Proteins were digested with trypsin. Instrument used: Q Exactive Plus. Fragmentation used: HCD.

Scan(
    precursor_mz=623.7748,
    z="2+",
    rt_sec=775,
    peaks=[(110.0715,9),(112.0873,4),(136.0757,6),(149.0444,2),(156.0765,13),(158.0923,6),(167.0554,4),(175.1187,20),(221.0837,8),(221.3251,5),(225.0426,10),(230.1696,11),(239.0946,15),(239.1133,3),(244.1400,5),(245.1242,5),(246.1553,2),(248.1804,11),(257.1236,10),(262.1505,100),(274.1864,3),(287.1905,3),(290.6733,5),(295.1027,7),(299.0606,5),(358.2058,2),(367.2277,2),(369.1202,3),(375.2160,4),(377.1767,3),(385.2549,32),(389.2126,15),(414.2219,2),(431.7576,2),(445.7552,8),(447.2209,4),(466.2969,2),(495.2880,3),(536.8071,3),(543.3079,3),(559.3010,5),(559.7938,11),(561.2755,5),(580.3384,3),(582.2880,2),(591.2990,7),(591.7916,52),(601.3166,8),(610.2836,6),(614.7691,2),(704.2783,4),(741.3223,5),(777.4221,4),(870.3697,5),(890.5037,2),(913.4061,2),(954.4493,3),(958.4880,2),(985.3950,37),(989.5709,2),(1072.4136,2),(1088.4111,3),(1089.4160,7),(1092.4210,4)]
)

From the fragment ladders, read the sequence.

Since the precursor at m/z 623.7748 has charge 2+, its neutral mass is 1245.535 Da.

y ions read from the C-terminal end; the starting point is water plus a proton (19.018):
y1 175.1187: +156.1009 = R
y2 262.1505: +87.0318 = S
y3 377.1767: +115.0262 = D
From the last y ion to the intact peptide (MH+): 869.37 = a gap of unknown composition

We read the b series from the N-terminus, starting from a proton (1.007):
b1 287.1905: +286.1832 = G with the terminal +229.16
b2 447.2209: +160.0304 = C(+57.02)
b3 610.2836: +163.0627 = Y
b4 741.3223: +131.0387 = M
b5 870.3697: +129.0474 = E
b6 985.3950: +115.0253 = D
b7 1072.4136: +87.0186 = S
The gap from the last b ion to the whole peptide (MH+, less water) is 156.12, which corresponds to R

So the match is (+229.16)-GC(+57.02)YMEDSR, and its mass works out to 1245.532 Da.

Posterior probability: 0.99
Labelled peaks: imm R-NH3 (112.0873), imm Y (136.0757), y1-NH3 (158.0923), y1 (175.1187), whole tag (230.1696), y2-H2O (244.1400), y2-NH3 (245.1242), y2 (262.1505), b1 (287.1905), y3 (377.1767), b2 (447.2209), a3 (582.2880), b3 (610.2836), parent-H2O++ (614.7691), b4 (741.3223), b5 (870.3697), b6 (985.3950), b7 (1072.4136)